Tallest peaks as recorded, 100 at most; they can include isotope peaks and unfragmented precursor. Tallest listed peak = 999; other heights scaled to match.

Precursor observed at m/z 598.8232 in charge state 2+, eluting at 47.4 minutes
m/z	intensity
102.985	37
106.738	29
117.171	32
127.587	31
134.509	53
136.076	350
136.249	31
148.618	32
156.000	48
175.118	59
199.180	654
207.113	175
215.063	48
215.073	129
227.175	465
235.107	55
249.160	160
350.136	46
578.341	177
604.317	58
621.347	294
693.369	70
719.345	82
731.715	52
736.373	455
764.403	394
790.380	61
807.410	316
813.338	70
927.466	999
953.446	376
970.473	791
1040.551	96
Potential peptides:
1. ILYADFK[+43.0058]QR [highly likely]
Matched intensity: 63% | Precursor neutral mass: 1195.632 Da | Order not fixed by the main ion series: F6-Q8
Labelled peaks:
imm. Y: 136.076
y1: 175.118
a2: 199.180
int. YA-CO: 207.113
b2: 227.175
int. YA: 235.107
int. YAD: 350.136
y4-NH3: 604.317
y4: 621.347
y5-NH3: 719.345
y5: 736.373
y6-NH3: 790.380
y6: 807.410
y7-NH3: 953.446
y7: 970.473

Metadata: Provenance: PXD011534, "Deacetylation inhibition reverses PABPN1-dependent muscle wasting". Source species: Mus musculus. Protein digestion was performed with trypsin. The peptides were measured on Q Exactive.